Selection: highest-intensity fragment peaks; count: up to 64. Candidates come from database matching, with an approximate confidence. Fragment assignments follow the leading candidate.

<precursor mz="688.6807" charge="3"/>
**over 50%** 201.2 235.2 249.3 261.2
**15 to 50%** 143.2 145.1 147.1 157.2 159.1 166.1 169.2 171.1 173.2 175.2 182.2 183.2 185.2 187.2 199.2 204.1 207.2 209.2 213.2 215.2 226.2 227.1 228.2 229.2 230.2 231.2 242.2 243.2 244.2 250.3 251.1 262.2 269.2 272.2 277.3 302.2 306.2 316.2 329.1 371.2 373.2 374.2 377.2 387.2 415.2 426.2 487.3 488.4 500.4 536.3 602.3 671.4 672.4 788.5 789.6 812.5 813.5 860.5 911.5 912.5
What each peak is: 147.1 = y1; 243.2 = y2-H2O; 249.3 = a2; 261.2 = y2; 277.3 = b2; 374.2 = b3 or y3; 487.3 = y4; 602.3 = y5; 671.4 = y6-H2O; 788.5 = y7; 812.5 = b7
Shortlist:
* YIPHATEYETAVSDLINK (0.99)
Modified residues: none
Elemental formula: C93H142N22O31
Calculated monoisotopic mass: 2063.0211 Da
Explained intensity: 24%
Backbone bonds with an ion: 7 of 17
Protein: 28S ribosomal protein S35, mitochondrial (551939, A0A7M7R8T2)
Position in protein: 279-296
Neutral mass: 2063.020 Da

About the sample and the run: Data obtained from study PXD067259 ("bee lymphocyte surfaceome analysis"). Source species: Apis mellifera. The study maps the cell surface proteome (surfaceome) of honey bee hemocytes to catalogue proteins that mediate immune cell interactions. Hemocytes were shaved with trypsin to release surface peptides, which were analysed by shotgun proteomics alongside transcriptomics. Recorded for this sample: material: hemocytes; extract: cell-surface tryptic shaving peptides. Digestion protease: trypsin. Measured on Orbitrap Exploris 240 (HCD). Fragment m/z values are accurate only to about 0.5.